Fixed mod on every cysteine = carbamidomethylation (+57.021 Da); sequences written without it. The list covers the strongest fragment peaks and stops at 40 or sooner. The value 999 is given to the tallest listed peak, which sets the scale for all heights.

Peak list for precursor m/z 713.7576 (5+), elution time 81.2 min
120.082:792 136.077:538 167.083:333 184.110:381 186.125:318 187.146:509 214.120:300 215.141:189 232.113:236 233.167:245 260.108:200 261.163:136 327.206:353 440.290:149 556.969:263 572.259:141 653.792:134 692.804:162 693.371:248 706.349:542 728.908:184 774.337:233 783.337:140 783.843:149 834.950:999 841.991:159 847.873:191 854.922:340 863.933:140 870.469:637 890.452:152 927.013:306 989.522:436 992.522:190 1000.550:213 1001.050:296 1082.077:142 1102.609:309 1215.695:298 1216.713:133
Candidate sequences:
1. QMPDNRVQCCLYFIAPSGHGLKPLDIEFMK	60%
2. something else	40%
Ion assignments:
  992.522 y8+
  834.950 y15++
  556.969 y15+++
  870.469 y16++
  927.013 y17++
  1000.550 y18++
  1082.077 y19++
  260.108 b2+
  783.337 b12++
  1102.609 y9-H2O+
  1215.695 y10-H2O+
  692.804 b11-H2O++
  774.337 b12-H2O++
  847.873 b13-H2O++
  232.113 a2+
  233.167 FI-CO internal
  261.163 FI internal
  120.082 imm(F)
  136.077 imm(Y)
  783.843 b12++ 13C
  1001.050 y18++ 13C

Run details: Sample organism: Homo sapiens. Protease: trypsin. Note that fragmentation was by HCD.